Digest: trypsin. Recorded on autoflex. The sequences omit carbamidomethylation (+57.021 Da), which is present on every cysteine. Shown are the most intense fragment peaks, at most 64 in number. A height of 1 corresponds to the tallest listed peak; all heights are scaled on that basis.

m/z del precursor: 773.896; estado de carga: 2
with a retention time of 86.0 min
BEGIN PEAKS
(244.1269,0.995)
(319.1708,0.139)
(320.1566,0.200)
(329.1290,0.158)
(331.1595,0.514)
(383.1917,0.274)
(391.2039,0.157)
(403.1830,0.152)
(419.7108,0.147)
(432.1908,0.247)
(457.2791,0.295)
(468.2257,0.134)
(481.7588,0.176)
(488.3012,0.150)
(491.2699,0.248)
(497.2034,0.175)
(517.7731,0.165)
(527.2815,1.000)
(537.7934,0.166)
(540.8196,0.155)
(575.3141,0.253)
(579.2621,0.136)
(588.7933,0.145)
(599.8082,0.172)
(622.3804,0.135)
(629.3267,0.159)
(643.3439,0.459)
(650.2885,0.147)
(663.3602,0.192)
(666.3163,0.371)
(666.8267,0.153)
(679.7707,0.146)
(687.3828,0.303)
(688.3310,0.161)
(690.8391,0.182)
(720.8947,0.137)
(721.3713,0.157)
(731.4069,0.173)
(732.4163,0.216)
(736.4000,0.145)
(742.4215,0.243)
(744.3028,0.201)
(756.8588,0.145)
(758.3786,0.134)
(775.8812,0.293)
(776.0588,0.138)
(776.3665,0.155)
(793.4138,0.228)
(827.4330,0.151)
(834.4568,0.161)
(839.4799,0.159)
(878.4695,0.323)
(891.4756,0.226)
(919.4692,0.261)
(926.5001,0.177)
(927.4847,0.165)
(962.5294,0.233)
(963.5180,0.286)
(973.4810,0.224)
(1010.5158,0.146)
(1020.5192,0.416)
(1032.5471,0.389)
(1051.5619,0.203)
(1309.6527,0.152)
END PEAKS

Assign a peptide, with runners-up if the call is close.
1. VMFPVFLGEPVSPQ, 99%

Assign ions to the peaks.
y(2) = 244.1269; y(3) = 331.1595; internal GEPV = 383.1917; internal PVFL = 457.2791; y(5) = 527.2815; internal PVFLGE = 643.3439; b(6) = 721.3713; b(7) = 834.4568; b(8) = 891.4756; b(9) = 1020.5192

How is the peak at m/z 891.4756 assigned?
At m/z 891.4756: b(8), corresponding to the first 8 residues (VMFPVFLG), charge 1+.

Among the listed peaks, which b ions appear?
b6, b7, b8 and b9.

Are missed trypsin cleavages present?
No missed sites.